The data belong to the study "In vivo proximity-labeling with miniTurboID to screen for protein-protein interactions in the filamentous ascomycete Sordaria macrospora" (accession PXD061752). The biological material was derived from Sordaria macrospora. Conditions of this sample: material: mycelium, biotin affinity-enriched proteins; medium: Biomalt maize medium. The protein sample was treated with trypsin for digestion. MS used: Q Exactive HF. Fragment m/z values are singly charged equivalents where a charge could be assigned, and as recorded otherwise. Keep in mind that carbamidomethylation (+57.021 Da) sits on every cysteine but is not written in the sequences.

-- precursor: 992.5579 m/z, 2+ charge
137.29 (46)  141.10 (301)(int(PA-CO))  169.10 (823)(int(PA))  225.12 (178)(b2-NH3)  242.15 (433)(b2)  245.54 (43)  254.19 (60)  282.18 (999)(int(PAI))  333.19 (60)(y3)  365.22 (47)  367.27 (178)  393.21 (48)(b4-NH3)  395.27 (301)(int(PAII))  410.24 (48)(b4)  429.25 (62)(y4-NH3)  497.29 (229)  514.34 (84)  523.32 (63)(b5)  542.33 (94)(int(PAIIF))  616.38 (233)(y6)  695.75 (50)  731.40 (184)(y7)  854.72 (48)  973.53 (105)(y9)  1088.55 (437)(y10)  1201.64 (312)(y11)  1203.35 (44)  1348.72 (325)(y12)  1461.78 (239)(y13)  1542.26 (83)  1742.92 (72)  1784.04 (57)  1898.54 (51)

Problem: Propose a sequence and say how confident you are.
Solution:
  LQPAIIFIDEIDAVLGTR (0.99)